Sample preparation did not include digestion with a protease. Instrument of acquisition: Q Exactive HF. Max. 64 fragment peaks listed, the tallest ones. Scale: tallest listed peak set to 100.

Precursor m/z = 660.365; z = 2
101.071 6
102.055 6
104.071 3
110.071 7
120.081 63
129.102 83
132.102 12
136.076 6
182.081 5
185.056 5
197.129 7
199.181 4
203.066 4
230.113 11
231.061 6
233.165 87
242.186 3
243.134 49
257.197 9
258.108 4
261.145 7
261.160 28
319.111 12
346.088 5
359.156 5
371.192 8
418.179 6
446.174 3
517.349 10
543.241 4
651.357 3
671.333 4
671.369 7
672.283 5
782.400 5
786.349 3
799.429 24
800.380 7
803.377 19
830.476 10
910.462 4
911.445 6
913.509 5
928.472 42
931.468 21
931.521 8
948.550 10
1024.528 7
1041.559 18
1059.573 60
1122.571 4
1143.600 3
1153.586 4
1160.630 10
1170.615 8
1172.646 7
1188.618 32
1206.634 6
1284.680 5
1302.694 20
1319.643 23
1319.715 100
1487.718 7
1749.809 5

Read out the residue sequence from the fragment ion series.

The precursor appears at m/z 660.365 with charge 2+; its neutral mass is 1318.715 Da.

Starting from water plus a proton (19.018), the y series reads from the C-terminus:
y1 132.102: +113.084 = L/I
y2 261.145: +129.043 = E
y? 803.377: +542.232 = unidentified residues
y? 931.468: +128.091 = K
y? 1172.646: +241.178 = a gap that fits K + L/I (order open)
Intact peptide (MH+) less the final y ion: 147.08 = F

b series, reading in from the N-terminus, initial value a proton (1.007):
b2 261.160: +260.153 = a gap that fits F + L/I (order open)
b4 517.349: +256.189 = perhaps K + K
b? 830.476: +313.127 = unidentified residues
b? 931.521: +101.045 = T
b? 1059.573: +128.052 = Q
b? 1188.618: +129.045 = E
Delta mass, final b ion to full peptide (MH+ minus water): 113.09 = L/I

From b 261.160, y 1172.646 and the neutral mass: 113.08 = L/I
From b 261.160, y 931.468 and the neutral mass: 128.10 = K

From these steps alone: FLKK<313.127>TQEL. Read L as L or I.

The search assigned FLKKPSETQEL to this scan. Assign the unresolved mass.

313.127 Da is PSE, whose residues add up to 313.127.
Whole peptide: calculated 1318.713 Da, measured 1318.715.

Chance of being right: 0.99
Matched peaks: imm(Q) = 101.071 | imm(E) = 102.055 | imm(F) = 120.081 | y1 = 132.102 | internal TQ = 230.113 | a2 = 233.165 | internal LK = 242.186 | y2-H2O = 243.134 | internal KK = 257.197 | internal QE = 258.108 | y2 = 261.145 | b2 = 261.160 | internal ETQ = 359.156 | y3-H2O = 371.192 | b4 = 517.349 | internal PSETQ = 543.241 | precursor-H2O 2+ = 651.357 | internal PSETQE = 672.283 | y7-NH3 = 786.349 | y7 = 803.377 | b7 = 830.476 | b8-H2O = 913.509 | y8 = 931.468 | b8 = 931.521 | b9-H2O = 1041.559 | b9 = 1059.573 | a10 = 1160.630 | b10-H2O = 1170.615 | y10 = 1172.646 | b10 = 1188.618 | precursor = 1319.715